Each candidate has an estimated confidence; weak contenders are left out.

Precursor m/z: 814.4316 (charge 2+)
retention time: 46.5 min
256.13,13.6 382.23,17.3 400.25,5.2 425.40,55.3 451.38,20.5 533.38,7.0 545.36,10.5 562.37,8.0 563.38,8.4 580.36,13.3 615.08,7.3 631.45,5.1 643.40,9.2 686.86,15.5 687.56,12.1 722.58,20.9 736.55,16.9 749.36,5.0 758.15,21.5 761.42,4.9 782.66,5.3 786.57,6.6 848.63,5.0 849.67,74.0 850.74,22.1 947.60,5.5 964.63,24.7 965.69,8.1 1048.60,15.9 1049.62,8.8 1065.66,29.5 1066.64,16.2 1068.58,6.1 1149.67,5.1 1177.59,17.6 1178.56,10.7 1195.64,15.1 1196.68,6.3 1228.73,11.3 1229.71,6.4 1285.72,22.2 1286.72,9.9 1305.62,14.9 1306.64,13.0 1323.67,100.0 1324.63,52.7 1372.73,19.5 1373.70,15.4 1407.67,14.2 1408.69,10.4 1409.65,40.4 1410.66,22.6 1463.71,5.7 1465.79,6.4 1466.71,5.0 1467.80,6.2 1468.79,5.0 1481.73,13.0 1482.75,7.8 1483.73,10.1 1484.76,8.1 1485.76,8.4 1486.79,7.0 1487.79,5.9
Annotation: y1 +K[+304.2054] = 451.38; y2 +E = 580.36; y3 +R = 736.55; y4 +L = 849.67; y5 +D = 964.63; y6 +T = 1065.66; y6^2 = 533.38; y7 +Y = 1228.73; y7^2 = 615.08; y8 +G = 1285.72; y8^2 = 643.40; y9 +S = 1372.73; y9^2 = 686.86; y10^2 +A = 722.58; y11^2 +A = 758.15; b3 +[+42.0106]-AAA = 256.13; b5 +SG = 400.25; b11 = 1177.59; y2-H2O = 562.37; y5-NH3 = 947.60; b5-H2O = 382.23; b6-H2O = 545.36; b8-H2O = 761.42; a11 = 1149.67; b6 or y2-NH3 = 563.38; b10 or y6-NH3 = 1048.60; y4 13C = 850.74; y5 13C = 965.69; y6 13C = 1066.64; b11 13C = 1178.56; y7 13C = 1229.71; y8 13C = 1286.72; y9 13C = 1373.70
Best candidate: [+42.0106]-AAASGYTDLREK[+304.2054] - 0.99
Calculated monoisotopic mass: 1626.8520 Da
Mass error: -2.1 ppm
Share of listed intensity explained: 51%
Bond coverage: 11 of 11
Precursor neutral mass: 1626.849 Da

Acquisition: organism=Rattus rattus. Digestion was done with trypsin. Mass spectrometer: LTQ Orbitrap Velos. Fragmentation method: CID. Fragments were measured at unit resolution, so match them within 0.5 m/z.